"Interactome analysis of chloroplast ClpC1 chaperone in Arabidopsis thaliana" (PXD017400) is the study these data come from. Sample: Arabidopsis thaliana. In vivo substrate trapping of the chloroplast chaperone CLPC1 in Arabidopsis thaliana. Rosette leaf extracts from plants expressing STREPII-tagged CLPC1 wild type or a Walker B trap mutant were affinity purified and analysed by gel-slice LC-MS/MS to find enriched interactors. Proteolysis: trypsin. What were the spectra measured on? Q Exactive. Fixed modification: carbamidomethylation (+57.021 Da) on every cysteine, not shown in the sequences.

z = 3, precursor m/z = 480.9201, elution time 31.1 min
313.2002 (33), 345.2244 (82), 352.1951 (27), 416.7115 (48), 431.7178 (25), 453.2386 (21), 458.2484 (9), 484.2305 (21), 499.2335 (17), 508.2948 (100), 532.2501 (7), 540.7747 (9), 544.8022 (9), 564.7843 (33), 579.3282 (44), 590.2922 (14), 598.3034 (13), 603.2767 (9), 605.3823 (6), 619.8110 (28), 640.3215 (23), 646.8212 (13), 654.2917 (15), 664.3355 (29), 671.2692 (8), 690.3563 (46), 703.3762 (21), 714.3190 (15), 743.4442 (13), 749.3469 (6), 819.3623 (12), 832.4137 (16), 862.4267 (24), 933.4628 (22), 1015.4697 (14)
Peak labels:
- y3 +LGR, 345.2244
- y4 +Y, 508.2948
- y5 +A, 579.3282
- y7 +SE(al), 819.3623
- y9 +PV, 1015.4697
- y10²⁺ +I, 564.7843
- y12²⁺ +AQ, 664.3355
- b8, 862.4267
- b9 +A, 933.4628
- y6-H2O, 714.3190
- y9-H2O²⁺, 499.2335
- y11-H2O²⁺, 619.8110
Suggested sequence: IAQIPVSEAYLGR + an aluminium ion in place of three protons (+23.958 Da) (site open)
Match probability: 0.90
Species: Arabidopsis thaliana
Neutral mass: 1439.738 Da